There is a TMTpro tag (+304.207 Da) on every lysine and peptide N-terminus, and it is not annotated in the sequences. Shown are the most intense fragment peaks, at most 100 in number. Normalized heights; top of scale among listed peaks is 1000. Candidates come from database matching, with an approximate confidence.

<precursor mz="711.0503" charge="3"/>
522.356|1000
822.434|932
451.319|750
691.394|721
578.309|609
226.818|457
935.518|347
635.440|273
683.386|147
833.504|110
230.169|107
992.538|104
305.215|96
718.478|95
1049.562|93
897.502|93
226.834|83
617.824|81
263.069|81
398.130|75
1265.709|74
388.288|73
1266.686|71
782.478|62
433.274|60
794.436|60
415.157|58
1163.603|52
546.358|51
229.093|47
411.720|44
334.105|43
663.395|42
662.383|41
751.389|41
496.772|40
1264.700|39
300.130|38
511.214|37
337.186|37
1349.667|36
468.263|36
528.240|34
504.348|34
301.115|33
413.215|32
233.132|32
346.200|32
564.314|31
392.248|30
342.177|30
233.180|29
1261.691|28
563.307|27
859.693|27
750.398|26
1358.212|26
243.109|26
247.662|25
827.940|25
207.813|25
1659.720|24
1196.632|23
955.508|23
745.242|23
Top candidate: GTDIMLGGNADM(ox)LAK - 99%
Elemental formula: C78[13C]14H157N19[15N]4O29S2 | Calculated mass: 2130.1310 Da | Matched intensity: 73% | Source protein: Protein translocase subunit SecA (secA, Q6MR29) | Species: Bdellovibrio bacteriovorus | Measured neutral mass: 2130.129 Da | Order not fixed by the main ion series: G1-D3
Annotated peaks: 229.093 GGN internal | 243.109 GNA internal | 263.069 DM(ox) internal | 300.130 GGNA internal | 301.115 NAD internal | 305.215 intact tag | 334.105 ADM(ox) internal | 342.177 LGGN internal | 451.319 y1 | 504.348 y2-H2O | 522.356 y2 | 578.309 b3 | 635.440 y3 | 663.395 a4 | 691.394 b4 | 718.478 y4-CH4SO | 782.478 y4 | 794.436 a5 | 822.434 b5 | 833.504 y5-CH4SO | 897.502 y5 | 935.518 b6 | 992.538 b7 | 1049.562 b8 | 1163.603 b9 | 1196.632 y9 | 1349.667 b11

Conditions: Sample species: Bdellovibrio bacteriovorus HD100. Sample conditions: strain: HD100 and K-12 MG1655; material: cell pellet; genotype: wild type; medium: Ca/HEPES buffer. Digestion was done with trypsin. Data were collected on Orbitrap Fusion Lumos.